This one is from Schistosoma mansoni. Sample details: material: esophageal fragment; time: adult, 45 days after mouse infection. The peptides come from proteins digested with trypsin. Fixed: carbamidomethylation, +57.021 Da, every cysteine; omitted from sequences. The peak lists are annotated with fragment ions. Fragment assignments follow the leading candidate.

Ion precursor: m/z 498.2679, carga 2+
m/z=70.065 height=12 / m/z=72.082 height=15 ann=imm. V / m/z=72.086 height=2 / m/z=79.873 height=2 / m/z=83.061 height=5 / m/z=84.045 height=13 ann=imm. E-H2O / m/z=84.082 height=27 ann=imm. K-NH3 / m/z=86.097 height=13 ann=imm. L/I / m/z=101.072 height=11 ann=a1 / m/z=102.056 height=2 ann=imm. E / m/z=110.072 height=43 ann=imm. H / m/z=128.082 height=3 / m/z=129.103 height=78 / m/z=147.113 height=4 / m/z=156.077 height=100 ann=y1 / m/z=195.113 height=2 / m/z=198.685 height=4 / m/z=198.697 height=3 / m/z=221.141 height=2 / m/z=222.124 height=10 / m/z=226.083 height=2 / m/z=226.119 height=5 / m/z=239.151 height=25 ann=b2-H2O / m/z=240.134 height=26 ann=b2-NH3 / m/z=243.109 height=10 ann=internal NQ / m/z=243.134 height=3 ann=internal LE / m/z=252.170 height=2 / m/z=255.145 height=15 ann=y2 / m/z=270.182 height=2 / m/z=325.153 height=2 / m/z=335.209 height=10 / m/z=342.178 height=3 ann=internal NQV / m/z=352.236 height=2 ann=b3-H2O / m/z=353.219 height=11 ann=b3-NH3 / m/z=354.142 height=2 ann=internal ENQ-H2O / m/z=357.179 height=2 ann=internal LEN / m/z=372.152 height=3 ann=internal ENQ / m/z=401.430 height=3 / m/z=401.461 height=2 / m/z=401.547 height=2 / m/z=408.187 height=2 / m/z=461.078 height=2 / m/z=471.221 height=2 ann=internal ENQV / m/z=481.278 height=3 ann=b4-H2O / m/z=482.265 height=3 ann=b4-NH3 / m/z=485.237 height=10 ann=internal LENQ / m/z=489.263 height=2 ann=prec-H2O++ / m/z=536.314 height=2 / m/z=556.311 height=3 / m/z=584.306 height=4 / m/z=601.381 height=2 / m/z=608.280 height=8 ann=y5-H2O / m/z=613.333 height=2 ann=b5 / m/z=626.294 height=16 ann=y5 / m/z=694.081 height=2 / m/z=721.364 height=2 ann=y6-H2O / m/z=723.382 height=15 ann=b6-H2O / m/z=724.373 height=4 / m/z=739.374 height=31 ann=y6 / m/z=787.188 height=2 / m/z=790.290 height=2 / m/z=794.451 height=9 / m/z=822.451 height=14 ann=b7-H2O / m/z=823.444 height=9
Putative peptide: QKLENQVH
Probability: 0.99
Mods: none
Elemental formula: C42H70N14O14
Bonds covered: 5 of 7
Protein: Phosphate carrier protein, mitochondrial (G4V6T6)
Protein positions: 306-313
Order not shown by the fragments: Q1-K2, E4-N5